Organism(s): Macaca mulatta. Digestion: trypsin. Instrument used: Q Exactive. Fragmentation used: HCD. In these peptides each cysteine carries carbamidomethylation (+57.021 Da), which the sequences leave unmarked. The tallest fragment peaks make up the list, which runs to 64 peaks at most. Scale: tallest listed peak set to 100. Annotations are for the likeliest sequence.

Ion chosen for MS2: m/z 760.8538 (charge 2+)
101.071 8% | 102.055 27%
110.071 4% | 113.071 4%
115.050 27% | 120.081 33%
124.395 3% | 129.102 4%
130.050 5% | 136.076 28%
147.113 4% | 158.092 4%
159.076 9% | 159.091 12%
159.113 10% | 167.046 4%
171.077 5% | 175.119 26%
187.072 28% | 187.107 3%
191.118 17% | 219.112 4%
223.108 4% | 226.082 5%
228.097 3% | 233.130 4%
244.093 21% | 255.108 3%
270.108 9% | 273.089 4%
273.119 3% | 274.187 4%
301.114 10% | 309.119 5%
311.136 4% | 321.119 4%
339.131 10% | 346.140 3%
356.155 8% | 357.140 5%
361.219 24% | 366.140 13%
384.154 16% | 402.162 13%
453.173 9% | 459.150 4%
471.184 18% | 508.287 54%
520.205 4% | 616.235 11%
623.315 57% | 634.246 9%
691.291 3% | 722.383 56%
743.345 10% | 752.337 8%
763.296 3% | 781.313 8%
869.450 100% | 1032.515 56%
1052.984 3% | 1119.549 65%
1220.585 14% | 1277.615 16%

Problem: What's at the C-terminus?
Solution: R (arginine).

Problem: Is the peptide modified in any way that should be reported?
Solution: None.

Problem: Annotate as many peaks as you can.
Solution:
E immonium: 102.06
b2: 115.05
F immonium: 120.08
Y immonium: 136.08
y1-NH3: 158.09
GT internal: 159.08
SV-CO internal: 159.11
y1: 175.12
GE internal: 187.07
SV internal: 187.11
b3-H2O: 226.08
b3: 244.09
a4: 273.12
y2: 274.19
b4: 301.11
YF internal: 311.14
y3: 361.22
b5-H2O: 384.15
b5: 402.16
b6-H2O: 471.18
y4: 508.29
y5: 623.32
b7-H2O: 634.25
y6: 722.38
p-NH3 2+: 752.34
b8-H2O: 781.31
y7: 869.45
y8: 1032.52
y9: 1119.55
y10: 1220.59
y11: 1277.62

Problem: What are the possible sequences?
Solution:
* GGEGTSYFVDFSVR	confident

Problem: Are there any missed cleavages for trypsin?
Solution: It has none.

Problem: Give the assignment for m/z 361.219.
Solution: The m/z 361.219 peak is y3, meaning the last 3 residues (SVR), charge 1+.

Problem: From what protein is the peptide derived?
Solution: Histidine-rich glycoprotein (HRG, F6ZZL9), residues 188 to 201.

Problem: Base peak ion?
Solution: m/z 869.450 is y7: the last 7 residues (FVDFSVR), charge 1+.